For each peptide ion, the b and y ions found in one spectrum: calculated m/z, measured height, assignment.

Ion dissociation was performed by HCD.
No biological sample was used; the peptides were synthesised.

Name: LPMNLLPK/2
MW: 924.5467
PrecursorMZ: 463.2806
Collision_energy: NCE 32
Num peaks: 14
147.113 10 y1
211.144 7 b2
244.166 42 y2
357.250 4 y3
358.212 2 y6^2+
406.739 100 y7^2+
456.228 17 b4
470.334 1 y4
569.312 13 b5
584.377 13 y5
682.396 1 b6
715.417 24 y6
779.448 1 b7
812.470 34 y7

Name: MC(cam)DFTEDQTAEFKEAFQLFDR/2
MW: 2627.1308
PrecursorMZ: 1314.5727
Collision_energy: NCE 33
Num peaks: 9
175.119 76 y1
290.146 43 y2
437.214 75 y3
550.298 71 y4
678.357 66 y5
825.425 73 y6
865.431 1 y14^2+
896.462 95 y7
1025.505 100 y8

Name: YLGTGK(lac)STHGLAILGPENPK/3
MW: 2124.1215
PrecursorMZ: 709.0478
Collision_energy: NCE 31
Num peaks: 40
147.113 6 y1
244.129 2 y4^2+
244.166 47 y2
277.155 39 b2
292.656 4 y5^2+
321.166 1 y6^2+
334.176 12 b3
358.208 16 y3
377.708 1 y7^2+
390.200 2 b7^2+
435.224 2 b4
492.245 2 b5
526.311 1 y10^2+
537.764 2 b10^2+
584.304 22 y5
594.306 2 b11^2+
623.351 5 y12^2+
629.825 6 b12^2+
641.325 48 y6
673.875 3 y13^2+
686.367 4 b13^2+
717.391 4 y14^2+
754.409 32 y7
817.449 8 y15^2+
845.960 14 y16^2+
867.493 13 y8
884.467 1 b17^2+
896.484 8 y17^2+
924.994 100 y18^2+
938.531 19 y9
981.536 16 y19^2+
1017.500 1 b9
1051.615 3 y10
1108.636 17 y11
1187.605 1 b11
1245.695 9 y12
1258.643 6 b12
1346.743 2 y13
1371.727 1 b13
1433.775 1 y14

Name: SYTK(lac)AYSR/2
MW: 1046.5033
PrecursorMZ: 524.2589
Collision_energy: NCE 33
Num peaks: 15
175.119 25 y1
251.103 21 b2
262.151 9 y2
312.155 2 b5^2+
348.687 6 y5^2+
352.150 3 b3
399.211 8 y6^2+
425.214 23 y3
480.743 1 y7^2+
496.251 65 y4
623.304 1 b5
696.367 46 y5
786.367 4 b6
797.415 100 y6
960.479 2 y7

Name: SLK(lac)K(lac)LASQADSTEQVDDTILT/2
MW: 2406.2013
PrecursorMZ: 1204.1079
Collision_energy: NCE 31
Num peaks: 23
201.123 8 b2
233.150 19 y2
346.234 3 y3
401.239 98 b3
601.356 100 b4
637.335 4 b11^2+
714.440 72 b5
752.380 1 b13^2+
785.477 67 b6
816.410 1 b14^2+
865.944 6 b15^2+
872.509 17 b7
904.462 2 y8
923.457 1 b16^2+
1000.567 7 b8
1031.495 7 b18^2+
1071.604 14 b9
1186.631 11 b10
1273.663 4 b11
1503.754 2 b13
1535.707 6 y14
1622.739 1 y15
1631.812 2 b14

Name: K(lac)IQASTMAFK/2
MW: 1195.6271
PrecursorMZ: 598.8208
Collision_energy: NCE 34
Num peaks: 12
147.113 19 y1
294.181 31 y2
314.207 33 b2
365.218 23 y3
442.266 13 b3
496.259 18 y4
513.303 3 b4
597.307 12 y5
684.339 30 y6
755.376 60 y7
883.434 100 y8
996.518 26 y9

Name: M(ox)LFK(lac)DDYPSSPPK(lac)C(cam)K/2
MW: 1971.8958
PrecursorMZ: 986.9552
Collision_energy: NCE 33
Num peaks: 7
147.113 9 y1
261.127 84 b2
408.195 100 b3
608.311 10 b4
723.338 5 b5
838.365 11 b6
1001.428 6 b7

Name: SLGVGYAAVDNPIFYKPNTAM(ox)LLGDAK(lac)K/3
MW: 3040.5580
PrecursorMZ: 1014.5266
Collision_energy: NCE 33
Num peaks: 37
147.113 12 y1
201.123 68 b2
258.145 100 b3
347.229 27 y2
357.213 10 b4
414.235 5 b5
418.266 34 y3
533.293 10 y4
577.298 2 b6
590.314 43 y5
673.853 3 y12^2+
703.398 26 y6
719.372 3 b8
737.900 3 y13^2+
816.483 17 y7
818.441 2 b9
819.432 3 y14^2+
892.966 4 y15^2+
963.518 4 y8
998.035 17 y17^2+
1034.555 6 y9
1055.056 9 y18^2+
1112.570 10 y19^2+
1113.549 4 b21^2+
1135.603 5 y10
1162.104 4 y20^2+
1197.622 8 y21^2+
1233.141 7 y22^2+
1249.646 2 y11
1314.672 5 y23^2+
1343.183 6 y24^2+
1346.698 76 y12
1404.716 6 b14
1474.793 17 y13
1637.857 13 y14
1784.925 12 y15
1995.062 3 y17

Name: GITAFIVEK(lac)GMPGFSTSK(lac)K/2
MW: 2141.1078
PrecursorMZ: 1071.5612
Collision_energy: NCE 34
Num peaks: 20
147.113 6 y1
171.113 5 b2
272.160 8 b3
343.198 10 b4
347.229 7 y2
434.261 9 y3
490.266 15 b5
535.309 9 y4
603.350 4 b6
622.341 13 y5
702.419 3 b7
769.409 5 y6
826.430 5 y7
923.483 100 y8
1054.524 10 y9
1111.545 38 y10
1311.661 14 y11
1440.704 14 y12
1539.772 16 y13
1652.856 5 y14

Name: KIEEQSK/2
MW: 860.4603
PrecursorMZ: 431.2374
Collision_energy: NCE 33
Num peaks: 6
147.113 25 y1
234.145 78 y2
242.186 3 b2
358.185 4 b6^2+
362.203 100 y3
491.246 49 y4

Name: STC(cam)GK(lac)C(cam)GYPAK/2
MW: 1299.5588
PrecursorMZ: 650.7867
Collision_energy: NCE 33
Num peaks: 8
147.113 41 y1
189.087 17 b2
218.150 14 y2
315.203 100 y3
476.731 3 y8^2+
478.266 9 y4
535.287 15 y5
952.456 5 y8

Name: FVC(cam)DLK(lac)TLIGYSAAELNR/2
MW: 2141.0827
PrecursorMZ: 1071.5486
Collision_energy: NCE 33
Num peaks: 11
175.119 67 y1
247.144 10 b2
289.162 15 y2
402.246 17 y3
760.395 24 y7
923.458 33 y8
980.480 100 y9
1093.564 42 y10
1206.648 28 y11
1307.695 32 y12
1507.812 20 y13

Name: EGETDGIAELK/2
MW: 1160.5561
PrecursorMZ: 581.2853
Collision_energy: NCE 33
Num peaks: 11
147.113 100 y1
187.071 14 b2
260.197 32 y2
316.114 5 b3
389.239 14 y3
460.277 41 y4
573.361 13 y5
630.382 48 y6
745.409 38 y7
846.457 34 y8
1032.521 4 y10

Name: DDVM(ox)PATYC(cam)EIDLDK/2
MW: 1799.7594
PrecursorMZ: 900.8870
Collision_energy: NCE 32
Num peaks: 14
147.113 28 y1
231.061 17 b2
262.140 9 y2
330.130 100 b3
375.224 10 y3
477.165 23 b4
490.251 23 y4
574.218 1 b5
603.335 7 y5
746.303 2 b7
785.860 4 y13^2+
909.366 5 b8
1198.439 1 b10
1311.523 1 b11